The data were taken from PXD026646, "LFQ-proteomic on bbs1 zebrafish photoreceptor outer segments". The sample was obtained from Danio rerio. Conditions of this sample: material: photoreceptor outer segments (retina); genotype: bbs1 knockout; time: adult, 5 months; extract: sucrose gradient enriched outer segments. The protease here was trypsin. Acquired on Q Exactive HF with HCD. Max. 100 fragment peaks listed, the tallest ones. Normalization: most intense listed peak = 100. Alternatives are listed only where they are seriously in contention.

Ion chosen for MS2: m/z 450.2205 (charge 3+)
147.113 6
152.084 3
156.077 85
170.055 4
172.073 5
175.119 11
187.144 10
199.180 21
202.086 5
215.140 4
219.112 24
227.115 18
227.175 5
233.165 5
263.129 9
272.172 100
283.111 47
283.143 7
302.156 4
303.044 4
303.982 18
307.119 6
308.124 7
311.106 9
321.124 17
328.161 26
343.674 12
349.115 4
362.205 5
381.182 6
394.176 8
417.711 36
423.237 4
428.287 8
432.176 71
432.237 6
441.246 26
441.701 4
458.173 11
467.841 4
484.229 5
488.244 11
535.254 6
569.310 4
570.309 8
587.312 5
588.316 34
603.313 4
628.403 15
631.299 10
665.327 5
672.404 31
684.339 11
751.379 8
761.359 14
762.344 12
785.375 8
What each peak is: 175.119 is y1 +R; 272.172 is y2 +P; 488.244 is y4 +TD; 587.312 is y5 +V; 484.229 is b4; 631.299 is b5 +F; 762.344 is b6 +M; 569.310 is y5-18
Best hit: AQHFFMVTDPR - secure
Modified residues: none | Chemical formula: C61H89N17O16S | Intensity explained: 19% | Bond coverage: 6 of 10 | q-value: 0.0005 | Protein's organism: Danio rerio | Precursor neutral mass: 1347.640 Da | Order taken from the database: A1-F4, T8-D9